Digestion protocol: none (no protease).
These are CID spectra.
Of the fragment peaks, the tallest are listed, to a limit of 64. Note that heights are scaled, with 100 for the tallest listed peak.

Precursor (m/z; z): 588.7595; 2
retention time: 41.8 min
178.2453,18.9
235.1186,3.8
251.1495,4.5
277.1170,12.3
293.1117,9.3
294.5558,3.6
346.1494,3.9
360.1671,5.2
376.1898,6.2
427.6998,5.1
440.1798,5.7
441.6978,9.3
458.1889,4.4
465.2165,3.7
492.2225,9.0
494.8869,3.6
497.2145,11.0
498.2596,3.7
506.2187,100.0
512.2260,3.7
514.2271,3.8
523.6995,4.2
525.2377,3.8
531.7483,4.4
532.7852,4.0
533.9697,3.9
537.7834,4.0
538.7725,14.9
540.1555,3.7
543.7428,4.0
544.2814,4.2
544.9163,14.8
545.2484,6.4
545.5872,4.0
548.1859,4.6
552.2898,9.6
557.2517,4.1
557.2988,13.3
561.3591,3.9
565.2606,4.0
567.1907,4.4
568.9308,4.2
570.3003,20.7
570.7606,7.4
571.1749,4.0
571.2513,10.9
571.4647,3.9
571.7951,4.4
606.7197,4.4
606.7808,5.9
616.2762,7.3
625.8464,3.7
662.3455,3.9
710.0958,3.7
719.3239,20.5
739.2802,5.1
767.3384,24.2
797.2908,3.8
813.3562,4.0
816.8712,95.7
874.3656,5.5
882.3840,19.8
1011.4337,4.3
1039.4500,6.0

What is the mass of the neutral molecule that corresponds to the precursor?
(m/z − 1.00728) × 2 = 1175.504 Da.

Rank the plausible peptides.
HPEHAFYEF
Confidence: 99%

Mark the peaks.
ion	m/z
b(2)	235.12
y(2)-H2O	277.12
b(3)-H2O	346.15
b(6)++	360.17
y(3)-H2O	440.18
b(7)++	441.70
y(3)	458.19
b(8)-H2O++	497.21
b(8)++	506.22
b(6)	719.32
y(6)	813.36
b(7)	882.38
b(8)	1011.43
y(8)	1039.45

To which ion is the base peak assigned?
The m/z 506.2187 peak is b(8)++, meaning the first 8 residues (HPEHAFYE), charge 2+.

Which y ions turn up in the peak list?
y3, y6 and y8.

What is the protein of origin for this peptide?
Serine/threonine-protein kinase LATS1 (LATS1, O95835), residues 1070 to 1078; number of other genes with the same peptide: 1.